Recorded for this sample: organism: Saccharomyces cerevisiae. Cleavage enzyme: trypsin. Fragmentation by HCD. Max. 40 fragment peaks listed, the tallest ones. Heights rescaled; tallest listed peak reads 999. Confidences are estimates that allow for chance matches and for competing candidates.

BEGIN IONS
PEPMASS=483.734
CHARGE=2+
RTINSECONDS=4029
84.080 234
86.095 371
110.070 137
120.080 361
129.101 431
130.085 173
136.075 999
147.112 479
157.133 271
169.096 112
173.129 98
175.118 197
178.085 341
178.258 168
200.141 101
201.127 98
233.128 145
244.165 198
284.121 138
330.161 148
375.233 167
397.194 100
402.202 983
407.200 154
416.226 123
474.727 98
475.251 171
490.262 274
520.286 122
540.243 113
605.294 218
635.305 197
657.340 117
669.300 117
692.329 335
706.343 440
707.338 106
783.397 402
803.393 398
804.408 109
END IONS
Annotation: 84.080: K-NH3 immonium, 86.095: L/I immonium, 129.101: y(1)-H2O, 130.085: y(1)-NH3, 136.075: Y immonium, 147.112: y(1), 169.096: internal-PA, 233.128: a(2), 402.202: y(7)(2+), 407.200: y(3), 474.727: prec-H2O(2+), 520.286: y(4), 635.305: y(5), 706.343: y(6), 803.393: y(7)
Plausible peptides:
1. YPADIMEK | 0.99
Modifications: none
Molecular formula: C43H67N9O14S
Matched intensity: 54%
Bonds covered: 6 of 7
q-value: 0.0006